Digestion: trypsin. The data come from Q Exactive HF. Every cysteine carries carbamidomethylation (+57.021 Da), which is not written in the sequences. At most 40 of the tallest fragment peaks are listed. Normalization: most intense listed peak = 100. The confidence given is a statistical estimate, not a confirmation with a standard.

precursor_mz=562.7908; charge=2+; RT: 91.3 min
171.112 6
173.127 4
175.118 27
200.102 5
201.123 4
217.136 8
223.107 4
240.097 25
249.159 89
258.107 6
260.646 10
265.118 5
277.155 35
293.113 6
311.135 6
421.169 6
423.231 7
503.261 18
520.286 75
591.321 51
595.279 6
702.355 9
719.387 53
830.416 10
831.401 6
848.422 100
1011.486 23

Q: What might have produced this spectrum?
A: LYEQAPTFR
Probability correct: 99%
Next best: none found

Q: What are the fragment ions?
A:
* 175.12 = y1
* 200.10 = int(QA)
* 240.10 = int(EQ-H2O)
* 249.16 = a2
* 258.11 = int(EQ)
* 260.65 = y4++
* 265.12 = int(YE-CO)
* 277.16 = b2
* 293.11 = int(YE)
* 421.17 = int(YEQ)
* 423.23 = y3
* 503.26 = y4-NH3
* 520.29 = y4
* 591.32 = y5
* 702.36 = b6
* 719.39 = y6
* 830.42 = y7-H2O
* 831.40 = y7-NH3
* 848.42 = y7
* 1011.49 = y8

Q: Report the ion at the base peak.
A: Peak at m/z 848.422, assigned y7: the last 7 residues (EQAPTFR), charge 1+.

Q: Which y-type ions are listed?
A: y1, y3, y4, y5, y6, y7 and y8.

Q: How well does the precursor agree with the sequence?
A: The calculated m/z equals 562.7904; accordingly, the error equals +0.7 ppm.